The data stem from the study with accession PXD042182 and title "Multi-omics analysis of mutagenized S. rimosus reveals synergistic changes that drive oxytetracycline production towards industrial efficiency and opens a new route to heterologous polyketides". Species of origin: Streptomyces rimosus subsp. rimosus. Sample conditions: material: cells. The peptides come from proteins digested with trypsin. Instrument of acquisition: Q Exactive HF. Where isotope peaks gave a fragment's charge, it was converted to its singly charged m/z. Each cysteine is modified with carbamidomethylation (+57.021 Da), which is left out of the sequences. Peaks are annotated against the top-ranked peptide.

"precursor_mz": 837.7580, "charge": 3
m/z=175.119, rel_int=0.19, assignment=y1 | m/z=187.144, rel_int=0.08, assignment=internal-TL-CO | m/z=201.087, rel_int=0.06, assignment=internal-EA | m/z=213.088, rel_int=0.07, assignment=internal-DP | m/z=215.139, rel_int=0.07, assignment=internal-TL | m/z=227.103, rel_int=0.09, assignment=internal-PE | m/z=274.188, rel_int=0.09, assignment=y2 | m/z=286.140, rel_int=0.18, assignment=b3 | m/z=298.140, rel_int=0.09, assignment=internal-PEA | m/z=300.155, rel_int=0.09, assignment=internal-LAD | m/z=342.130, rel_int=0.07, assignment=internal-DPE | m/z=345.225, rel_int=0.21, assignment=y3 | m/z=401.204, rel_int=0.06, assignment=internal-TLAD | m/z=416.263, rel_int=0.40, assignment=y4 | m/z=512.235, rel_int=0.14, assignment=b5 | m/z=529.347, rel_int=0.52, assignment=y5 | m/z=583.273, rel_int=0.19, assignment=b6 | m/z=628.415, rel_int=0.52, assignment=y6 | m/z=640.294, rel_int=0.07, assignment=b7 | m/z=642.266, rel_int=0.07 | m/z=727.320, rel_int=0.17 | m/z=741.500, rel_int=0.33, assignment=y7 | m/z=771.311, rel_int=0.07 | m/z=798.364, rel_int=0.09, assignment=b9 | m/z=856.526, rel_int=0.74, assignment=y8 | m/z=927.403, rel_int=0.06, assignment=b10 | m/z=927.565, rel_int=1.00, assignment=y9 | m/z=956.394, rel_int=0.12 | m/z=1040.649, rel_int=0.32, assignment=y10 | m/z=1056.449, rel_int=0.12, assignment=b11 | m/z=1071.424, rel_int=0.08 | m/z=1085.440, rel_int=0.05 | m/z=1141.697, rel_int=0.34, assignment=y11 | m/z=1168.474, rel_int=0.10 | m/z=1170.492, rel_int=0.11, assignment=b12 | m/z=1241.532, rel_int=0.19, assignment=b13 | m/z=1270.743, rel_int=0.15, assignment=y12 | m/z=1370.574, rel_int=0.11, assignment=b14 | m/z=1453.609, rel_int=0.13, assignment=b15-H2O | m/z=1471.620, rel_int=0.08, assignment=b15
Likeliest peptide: AVDPEAGSAEENAETLADLVLAAVR
Match probability: 0.99
Also possible: none
Mods: none; Theoretical neutral mass: 2510.2500 Da; Mass error: +0.9 ppm; Intensity explained: 91%; Bond coverage: 20 of 24; Protein match: Nucleoid-associated protein SRIMR7_18125 (SRIMR7_18125, A0ABY3Z3F3); Protein positions: 63-87; Organism: Streptomyces rimosus; Neutral mass: 2510.252 Da; Residues whose order the peaks leave open: A1-D3, P4-E5, S8-A9